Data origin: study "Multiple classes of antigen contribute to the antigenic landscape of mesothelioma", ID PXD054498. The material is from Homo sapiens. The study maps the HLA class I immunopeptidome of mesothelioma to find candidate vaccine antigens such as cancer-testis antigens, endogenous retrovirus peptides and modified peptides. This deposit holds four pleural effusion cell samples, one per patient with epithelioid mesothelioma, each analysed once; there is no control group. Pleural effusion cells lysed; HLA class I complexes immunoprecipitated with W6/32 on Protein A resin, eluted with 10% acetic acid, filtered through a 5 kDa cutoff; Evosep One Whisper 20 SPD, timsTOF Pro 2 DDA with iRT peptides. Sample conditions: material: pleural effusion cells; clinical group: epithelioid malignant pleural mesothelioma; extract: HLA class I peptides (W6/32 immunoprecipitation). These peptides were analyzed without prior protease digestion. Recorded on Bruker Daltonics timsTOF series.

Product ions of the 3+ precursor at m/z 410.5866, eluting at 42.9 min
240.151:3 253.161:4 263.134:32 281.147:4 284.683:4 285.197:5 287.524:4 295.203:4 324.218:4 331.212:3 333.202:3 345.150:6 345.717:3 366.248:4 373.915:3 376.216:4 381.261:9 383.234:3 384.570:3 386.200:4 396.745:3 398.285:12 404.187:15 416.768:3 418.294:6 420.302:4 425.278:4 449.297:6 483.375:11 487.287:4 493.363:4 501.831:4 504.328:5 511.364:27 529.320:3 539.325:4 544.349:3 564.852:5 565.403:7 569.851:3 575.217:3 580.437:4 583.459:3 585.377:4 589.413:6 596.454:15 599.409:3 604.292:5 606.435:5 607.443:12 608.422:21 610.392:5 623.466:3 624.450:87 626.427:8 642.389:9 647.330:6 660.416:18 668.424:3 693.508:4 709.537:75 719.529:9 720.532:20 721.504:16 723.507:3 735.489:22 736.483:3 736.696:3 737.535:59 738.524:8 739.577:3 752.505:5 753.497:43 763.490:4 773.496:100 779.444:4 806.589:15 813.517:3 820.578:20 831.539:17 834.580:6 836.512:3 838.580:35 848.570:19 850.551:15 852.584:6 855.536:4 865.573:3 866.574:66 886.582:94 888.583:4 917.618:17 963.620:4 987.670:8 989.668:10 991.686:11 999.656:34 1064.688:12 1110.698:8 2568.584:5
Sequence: TELLIRKLPF, 99%
Monoisotopic mass: 1228.7543 Da | Precursor neutral mass: 1228.738 Da
Marked peaks:
263.134: y2
376.216: y3
504.328: y4
660.416: y5
773.496: y6
886.582: y7
999.656: y8
564.852: y9++
1064.688: b9
487.287: y4-NH3
1110.698: y9-H2O
836.512: b7-H2O
398.285: int(IRK)
511.364: int(LIRK)